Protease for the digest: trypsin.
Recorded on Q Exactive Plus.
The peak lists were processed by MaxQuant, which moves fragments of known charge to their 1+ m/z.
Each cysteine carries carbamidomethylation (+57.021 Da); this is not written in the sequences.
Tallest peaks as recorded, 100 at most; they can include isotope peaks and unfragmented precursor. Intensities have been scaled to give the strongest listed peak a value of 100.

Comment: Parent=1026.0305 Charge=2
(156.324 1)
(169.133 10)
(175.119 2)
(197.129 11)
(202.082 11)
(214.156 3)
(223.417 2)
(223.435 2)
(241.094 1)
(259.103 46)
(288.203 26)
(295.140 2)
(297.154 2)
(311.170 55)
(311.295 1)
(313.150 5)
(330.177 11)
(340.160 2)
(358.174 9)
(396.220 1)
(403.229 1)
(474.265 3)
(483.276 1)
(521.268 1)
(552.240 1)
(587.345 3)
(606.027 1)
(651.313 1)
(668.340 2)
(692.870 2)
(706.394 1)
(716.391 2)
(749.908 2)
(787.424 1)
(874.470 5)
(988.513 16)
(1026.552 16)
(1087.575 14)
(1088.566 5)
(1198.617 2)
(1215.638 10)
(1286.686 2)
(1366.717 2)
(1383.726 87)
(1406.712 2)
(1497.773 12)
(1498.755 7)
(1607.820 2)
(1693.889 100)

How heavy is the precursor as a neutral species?
M = (m/z − 1.00728) × 2 = 2050.046 Da.

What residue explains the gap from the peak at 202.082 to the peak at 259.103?
Here the gap is 57.021, a match for glycine (G) with its residue mass of 57.021.

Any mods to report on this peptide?
No modifications to list.

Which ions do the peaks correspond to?
y1 +R 175.119
y2 +L 288.203
y3 +D 403.229
y4 +A 474.265
y5 +I 587.345
y6 +E 716.391
y7 +A 787.424
y8 +S 874.470
y9 +N 988.513
y10 +V 1087.575
y11 +Q 1215.638
y12 +A 1286.686
y13 +P 1383.726
y14 +N 1497.773
y16 +PV 1693.889
b2 +SN 202.082
b3 +G 259.103
b4 +V 358.174
b7 +PVN 668.340
y11-NH3 1198.617
y13-NH3 1366.717
b3-H2O 241.094
b4-H2O 340.160
b7-NH3 651.313
a4 330.177
int(VP-CO) 169.133
int(VP) 197.129
int(PAQ) 297.154
int(PVN) 311.170

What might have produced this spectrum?
SNGVPVNPAQVNSAEIADLR (prob. 0.99)

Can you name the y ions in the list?
y1, y2, y3, y4, y5, y6, y7, y8, y9, y10, y11, y12, y13, y14 and y16.

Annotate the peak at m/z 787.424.
m/z 787.424 is identified as y7, representing the last 7 residues (AEIADLR), charge 1+.

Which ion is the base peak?
The ion y16 gives the peak at m/z 1693.889; it corresponds to the last 16 residues (PVNPAQVNSAEIADLR), charge 1+.

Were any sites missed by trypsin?
No, none.